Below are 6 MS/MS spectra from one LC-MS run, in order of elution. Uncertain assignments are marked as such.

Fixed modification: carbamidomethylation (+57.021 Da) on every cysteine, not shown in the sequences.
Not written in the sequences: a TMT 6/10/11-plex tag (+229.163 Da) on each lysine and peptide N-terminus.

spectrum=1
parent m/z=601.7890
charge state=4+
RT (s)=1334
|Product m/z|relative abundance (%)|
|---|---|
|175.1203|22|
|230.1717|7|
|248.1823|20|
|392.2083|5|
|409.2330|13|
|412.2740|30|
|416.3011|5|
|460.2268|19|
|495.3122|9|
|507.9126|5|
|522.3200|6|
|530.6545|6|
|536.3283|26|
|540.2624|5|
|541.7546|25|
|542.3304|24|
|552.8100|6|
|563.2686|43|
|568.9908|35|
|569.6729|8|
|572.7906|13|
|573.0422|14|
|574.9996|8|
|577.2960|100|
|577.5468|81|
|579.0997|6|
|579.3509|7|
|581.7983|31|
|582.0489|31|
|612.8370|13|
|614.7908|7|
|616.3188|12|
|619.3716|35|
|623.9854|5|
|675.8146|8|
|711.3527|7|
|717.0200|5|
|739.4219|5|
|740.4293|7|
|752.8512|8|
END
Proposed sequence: DDTSRYDERPGPS(ph)PLPHR (90%)
Modifications: phosphorylation on S13
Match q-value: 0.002
Fragment ions:
175.1203: y1
230.1717: tag ion
392.2083: y3-NH3
409.2330: y3
460.2268: b2
507.9126: b11^3
522.3200: y4
540.2624: b12^3
541.7546: b7^2
577.2960: parent-H3PO4^4
577.5468: parent-H3PO4^4 isotope
612.8370: y11-H3PO4^2
619.3716: y5
675.8146: b9-NH3^2
752.8512: b11-NH3^2

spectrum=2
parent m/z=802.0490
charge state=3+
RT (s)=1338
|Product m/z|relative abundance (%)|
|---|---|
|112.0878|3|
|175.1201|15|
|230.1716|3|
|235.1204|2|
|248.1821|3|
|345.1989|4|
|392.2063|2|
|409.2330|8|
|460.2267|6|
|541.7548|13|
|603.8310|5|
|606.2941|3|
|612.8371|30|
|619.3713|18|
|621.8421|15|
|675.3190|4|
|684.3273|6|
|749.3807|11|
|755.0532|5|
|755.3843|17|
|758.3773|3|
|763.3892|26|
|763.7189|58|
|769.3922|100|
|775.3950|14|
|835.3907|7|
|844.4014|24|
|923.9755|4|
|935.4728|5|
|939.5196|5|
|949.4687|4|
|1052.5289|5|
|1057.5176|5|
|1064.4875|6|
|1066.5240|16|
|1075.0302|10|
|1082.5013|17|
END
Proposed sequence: DDTSRYDERPGPS(ph)PLPHR (90%)
Modifications: phosphorylation on S13
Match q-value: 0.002
Fragment ions:
112.0878: R-NH3 immonium
175.1201: y1
230.1716: tag ion
235.1204: PH internal
345.1989: b1
392.2063: y3-NH3
409.2330: y3
460.2267: b2
541.7548: b7^2
612.8371: y11-H3PO4^2
619.3713: y5
675.3190: b9-H2O^2
684.3273: b9^2
769.3922: parent-H3PO4^3
844.4014: b13-H3PO4^2
923.9755: y16-H3PO4^2
939.5196: y9-H3PO4
949.4687: b6-H2O
1064.4875: b7-H2O
1066.5240: b17-H3PO4^2
1082.5013: b7

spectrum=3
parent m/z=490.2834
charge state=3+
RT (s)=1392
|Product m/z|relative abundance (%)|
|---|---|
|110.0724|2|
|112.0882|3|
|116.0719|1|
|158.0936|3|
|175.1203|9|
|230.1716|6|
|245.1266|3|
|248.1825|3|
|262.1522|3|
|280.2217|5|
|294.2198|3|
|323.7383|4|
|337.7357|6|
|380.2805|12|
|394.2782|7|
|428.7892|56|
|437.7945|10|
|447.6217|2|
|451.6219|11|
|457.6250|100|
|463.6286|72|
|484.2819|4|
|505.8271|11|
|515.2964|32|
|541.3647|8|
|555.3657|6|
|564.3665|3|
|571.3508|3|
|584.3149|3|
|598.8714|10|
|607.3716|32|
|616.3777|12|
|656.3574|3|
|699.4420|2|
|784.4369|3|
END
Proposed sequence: KSLS(ph)PGVSR (99%)
Modifications: phosphorylation on S4
Fragment ions:
112.0882: R-NH3 immonium
158.0936: y1-NH3
175.1203: y1
230.1716: tag ion
245.1266: y2-NH3
262.1522: y2
294.2198: b1^2
337.7357: b2^2
394.2782: b3^2
428.7892: b4-H3PO4^2
457.6250: parent-H3PO4^3
484.2819: parent-H2O^3
505.8271: b6-H3PO4^2
515.2964: y5
555.3657: b7-H3PO4^2
584.3149: y6-H3PO4
598.8714: b8-H3PO4^2
784.4369: y8-H3PO4

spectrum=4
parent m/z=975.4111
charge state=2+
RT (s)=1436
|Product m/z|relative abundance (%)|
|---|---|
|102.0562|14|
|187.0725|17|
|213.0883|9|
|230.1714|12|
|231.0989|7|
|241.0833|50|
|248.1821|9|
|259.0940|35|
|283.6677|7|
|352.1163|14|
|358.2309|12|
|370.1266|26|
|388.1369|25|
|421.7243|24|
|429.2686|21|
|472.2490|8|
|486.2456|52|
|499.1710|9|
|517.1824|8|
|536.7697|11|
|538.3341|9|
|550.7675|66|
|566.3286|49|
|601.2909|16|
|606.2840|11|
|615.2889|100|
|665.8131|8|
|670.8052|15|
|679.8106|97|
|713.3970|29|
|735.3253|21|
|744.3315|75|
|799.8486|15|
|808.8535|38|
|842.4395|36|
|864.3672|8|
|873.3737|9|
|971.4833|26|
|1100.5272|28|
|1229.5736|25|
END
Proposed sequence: QAHFEEEEEEEEEG (99%)
Modifications: only the fixed ones
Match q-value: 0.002
Fragment ions:
102.0562: E immonium
187.0725: y2-H2O
230.1714: tag ion
231.0989: EE-CO internal
241.0833: EE-H2O internal
259.0940: EE internal
358.2309: b1
370.1266: EEE-H2O internal
388.1369: EEE internal
429.2686: b2
517.1824: EEEE internal
538.3341: a3
550.7675: b7^2
566.3286: b3
606.2840: b8-H2O^2
615.2889: b8^2
670.8052: b9-H2O^2
679.8106: b9^2
713.3970: b4
735.3253: b10-H2O^2
744.3315: b10^2
799.8486: b11-H2O^2
808.8535: b11^2
842.4395: b5
864.3672: b12-H2O^2
873.3737: b12^2
971.4833: b6
1100.5272: b7
1229.5736: b8

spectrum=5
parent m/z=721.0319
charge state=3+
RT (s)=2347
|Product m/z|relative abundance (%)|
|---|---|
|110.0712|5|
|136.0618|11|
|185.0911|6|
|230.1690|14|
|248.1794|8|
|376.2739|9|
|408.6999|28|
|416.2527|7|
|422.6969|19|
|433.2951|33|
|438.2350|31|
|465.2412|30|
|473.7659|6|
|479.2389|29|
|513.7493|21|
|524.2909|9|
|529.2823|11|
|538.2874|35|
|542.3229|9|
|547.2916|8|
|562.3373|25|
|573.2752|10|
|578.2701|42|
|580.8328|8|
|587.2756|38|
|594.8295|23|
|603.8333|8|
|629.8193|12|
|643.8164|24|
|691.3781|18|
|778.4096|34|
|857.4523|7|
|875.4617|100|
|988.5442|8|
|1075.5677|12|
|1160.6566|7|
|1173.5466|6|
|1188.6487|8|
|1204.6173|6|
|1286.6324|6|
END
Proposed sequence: RSS(ph)GFISELPSEEGK (60%); or RS(ph)SGFISELPSEEGK (40%)
Fragment ions for the first candidate:
185.0911: PS internal
230.1690: tag ion
376.2739: y1
422.6969: b5^2
433.2951: y2
438.2350: y6^2
473.7659: b7-H3PO4^2
479.2389: b6^2
513.7493: b7-H2O^2
538.2874: b8-H3PO4^2
542.3229: b3-H3PO4
562.3373: y3
578.2701: b8-H2O^2
587.2756: b8^2
594.8295: b9-H3PO4^2
643.8164: b9^2
691.3781: y4
778.4096: y5
857.4523: y6-H2O
875.4617: y6
988.5442: y7
1075.5677: b8-H3PO4
1173.5466: b8
1188.6487: b9-H3PO4
1204.6173: y9
1286.6324: b9

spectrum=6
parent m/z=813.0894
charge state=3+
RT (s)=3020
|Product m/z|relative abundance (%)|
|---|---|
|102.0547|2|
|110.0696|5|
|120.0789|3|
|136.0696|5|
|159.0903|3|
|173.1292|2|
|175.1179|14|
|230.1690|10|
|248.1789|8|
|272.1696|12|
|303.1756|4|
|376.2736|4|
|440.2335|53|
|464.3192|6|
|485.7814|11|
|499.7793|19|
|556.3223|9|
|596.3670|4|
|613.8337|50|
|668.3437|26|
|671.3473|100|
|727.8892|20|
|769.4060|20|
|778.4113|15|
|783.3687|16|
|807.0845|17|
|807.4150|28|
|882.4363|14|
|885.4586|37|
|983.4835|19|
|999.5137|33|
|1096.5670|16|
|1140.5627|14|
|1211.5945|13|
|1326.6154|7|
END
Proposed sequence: NRLQQELDDLTVDLDHQR (99%)
Modifications: only the fixed ones
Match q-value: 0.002
Fragment ions:
102.0547: E immonium
110.0696: H immonium
175.1179: y1
230.1690: tag ion
303.1756: y2
440.2335: y3
499.7793: b6^2
556.3223: b7^2
596.3670: b3-NH3
613.8337: b8^2
668.3437: y5
671.3473: b9^2
727.8892: b10^2
769.4060: b11-H2O^2
778.4113: b11^2
783.3687: y6
807.0845: parent-H2O^3
807.4150: parent-NH3^3
882.4363: y7
885.4586: b13^2
983.4835: y8
999.5137: b15^2
1096.5670: y9
1211.5945: y10
1326.6154: y11

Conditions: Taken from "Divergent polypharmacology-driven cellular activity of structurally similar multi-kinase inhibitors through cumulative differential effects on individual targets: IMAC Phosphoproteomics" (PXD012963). The sample was prepared from Homo sapiens. The sample: strain: NCI-H1155; material: cells; health: lung cancer cell line; dose: 1 µM; time: 3 h; extract: IMAC phosphopeptide enrichment; tmt channels: DMSO vehicle, foretinib, cabozantinib (duplicates each). Digestion of the proteins employed trypsin. Acquisition instrument: Q Exactive.